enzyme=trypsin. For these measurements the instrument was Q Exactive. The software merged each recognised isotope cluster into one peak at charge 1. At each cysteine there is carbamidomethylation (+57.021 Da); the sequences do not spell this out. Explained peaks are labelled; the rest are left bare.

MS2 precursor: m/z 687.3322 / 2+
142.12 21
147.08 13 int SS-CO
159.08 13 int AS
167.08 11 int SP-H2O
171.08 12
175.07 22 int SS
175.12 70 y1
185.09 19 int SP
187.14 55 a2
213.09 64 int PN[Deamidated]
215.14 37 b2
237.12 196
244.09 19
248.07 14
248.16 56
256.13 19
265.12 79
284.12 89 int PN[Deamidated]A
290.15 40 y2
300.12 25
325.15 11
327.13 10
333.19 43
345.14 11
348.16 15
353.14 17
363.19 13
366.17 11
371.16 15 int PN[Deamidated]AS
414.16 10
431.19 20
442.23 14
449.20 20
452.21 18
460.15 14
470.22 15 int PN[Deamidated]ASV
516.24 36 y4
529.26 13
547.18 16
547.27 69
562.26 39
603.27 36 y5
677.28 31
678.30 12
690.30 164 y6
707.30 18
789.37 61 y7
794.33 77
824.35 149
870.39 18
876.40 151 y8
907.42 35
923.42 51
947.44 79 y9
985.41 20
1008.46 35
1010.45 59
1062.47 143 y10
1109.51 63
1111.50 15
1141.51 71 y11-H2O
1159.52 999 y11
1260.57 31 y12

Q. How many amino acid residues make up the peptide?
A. Residues: 13.

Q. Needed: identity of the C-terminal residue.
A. Residue: arginine (R).

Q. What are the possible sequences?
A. LTPN[Deamidated]ASVSSPEDR
Match probability: 99%

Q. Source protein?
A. Trifunctional enzyme subunit alpha, mitochondrial (ech-1.2, Q9GYT0), residues 679 to 691.

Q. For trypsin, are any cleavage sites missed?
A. It has none.

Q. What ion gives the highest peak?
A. The peak at m/z 1159.52 comes from y11, that is, the last 11 residues (PNASVSSPEDR), charge 1+.

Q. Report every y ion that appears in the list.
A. y1, y2, y4, y5, y6, y7, y8, y9, y10, y11 and y12.